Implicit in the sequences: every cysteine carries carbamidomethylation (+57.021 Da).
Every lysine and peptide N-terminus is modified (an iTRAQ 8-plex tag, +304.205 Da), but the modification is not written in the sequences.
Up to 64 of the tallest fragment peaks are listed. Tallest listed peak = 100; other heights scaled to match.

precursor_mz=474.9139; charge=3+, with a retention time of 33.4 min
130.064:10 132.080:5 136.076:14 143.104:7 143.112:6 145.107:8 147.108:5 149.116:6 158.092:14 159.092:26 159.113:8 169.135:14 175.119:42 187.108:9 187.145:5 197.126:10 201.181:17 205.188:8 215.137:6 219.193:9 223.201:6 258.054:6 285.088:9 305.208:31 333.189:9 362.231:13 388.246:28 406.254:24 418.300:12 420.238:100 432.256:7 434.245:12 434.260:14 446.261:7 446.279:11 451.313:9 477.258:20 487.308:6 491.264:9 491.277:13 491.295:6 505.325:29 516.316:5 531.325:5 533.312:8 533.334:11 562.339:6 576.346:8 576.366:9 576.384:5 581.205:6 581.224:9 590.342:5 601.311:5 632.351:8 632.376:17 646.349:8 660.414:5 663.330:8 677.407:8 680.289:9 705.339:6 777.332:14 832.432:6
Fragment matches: 175.119 is y1 | 581.224 is y4 | 680.289 is y5 | 777.332 is y6 | 420.238 is b1 | 533.334 is b2 | 158.092 is y1-NH3 | 505.325 is a2
Ranked matches: {"DLLPVMCDR": 0.99}
Mods: only the fixed ones
Molecular formula: C53[13C]7H103N16[15N]O18S2
Calculated mass: 1421.7314 Da
Mass error: -8.1 ppm
Bonds covered: 6 of 8
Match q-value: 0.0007
Source protein: Ubiquitin carboxyl-terminal hydrolase 7 (USP7, A0ABI7WNU8)
Stretches of unproven order: M6-D8

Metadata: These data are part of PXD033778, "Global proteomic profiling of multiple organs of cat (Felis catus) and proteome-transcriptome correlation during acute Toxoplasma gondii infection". Sampled organism(s): Felis catus. Conditions of this sample: time: 7 days post-infection. enzyme=trypsin. Data were collected on TripleTOF 5600.